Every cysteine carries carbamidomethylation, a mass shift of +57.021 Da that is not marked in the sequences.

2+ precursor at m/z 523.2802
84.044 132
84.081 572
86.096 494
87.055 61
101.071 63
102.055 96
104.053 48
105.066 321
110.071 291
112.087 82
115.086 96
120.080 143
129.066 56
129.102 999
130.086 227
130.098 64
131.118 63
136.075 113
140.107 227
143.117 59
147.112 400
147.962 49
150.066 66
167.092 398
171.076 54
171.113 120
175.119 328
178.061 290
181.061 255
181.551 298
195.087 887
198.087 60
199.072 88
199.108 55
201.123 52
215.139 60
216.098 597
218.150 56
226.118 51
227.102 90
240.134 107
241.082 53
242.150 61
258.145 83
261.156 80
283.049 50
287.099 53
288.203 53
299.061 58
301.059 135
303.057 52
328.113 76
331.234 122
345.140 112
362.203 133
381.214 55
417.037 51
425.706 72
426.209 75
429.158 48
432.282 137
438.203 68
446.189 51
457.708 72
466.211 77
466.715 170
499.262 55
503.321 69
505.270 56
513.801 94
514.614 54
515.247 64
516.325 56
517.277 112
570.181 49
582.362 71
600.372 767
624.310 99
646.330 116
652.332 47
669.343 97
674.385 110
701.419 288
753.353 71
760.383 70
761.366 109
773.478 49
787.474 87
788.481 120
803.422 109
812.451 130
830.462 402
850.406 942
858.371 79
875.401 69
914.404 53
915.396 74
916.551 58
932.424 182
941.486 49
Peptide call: SQETPATK[Propionyl]K
Est. probability: 90%
Competing matches: -
Mass error: +0.7 ppm
Explained intensity: 36%
Cleavages seen: 7 of 8
Protein's organism: Homo sapiens
Observed mass: 1044.546 Da
Order not fixed by the main ion series: S1-Q2
Peak identities:
| m/z | ion |
|---|---|
| 84.044 | immonium E-H2O |
| 84.081 | immonium K-NH3 |
| 101.071 | immonium Q |
| 102.055 | immonium E |
| 129.102 | y1-H2O |
| 130.086 | y1-NH3 |
| 147.112 | y1 |
| 198.087 | b2-H2O |
| 199.072 | b2-NH3 |
| 216.098 | b2 |
| 328.113 | b3-NH3 |
| 331.234 | y2 |
| 345.140 | b3 |
| 429.158 | b4-NH3 |
| 432.282 | y3 |
| 446.189 | b4 |
| 503.321 | y4 |
| 582.362 | y5-H2O |
| 600.372 | y5 |
| 701.419 | y6 |
| 812.451 | y7-H2O |
| 830.462 | y7 |
| 941.486 | y8-NH3 |

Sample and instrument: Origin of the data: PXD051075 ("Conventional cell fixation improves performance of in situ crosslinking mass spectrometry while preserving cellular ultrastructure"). Species in the dataset: Escherichia coli and Homo sapiens. Sample conditions: strain: A549; material: cells; treatment: no fixation; dose: 1 mM labeling reagent; time: 30 min labeling; medium: Ham's F-12K with 10% FBS. The digest was prepared with trypsin. Mass spectrometer Orbitrap Eclipse, fragmentation HCD.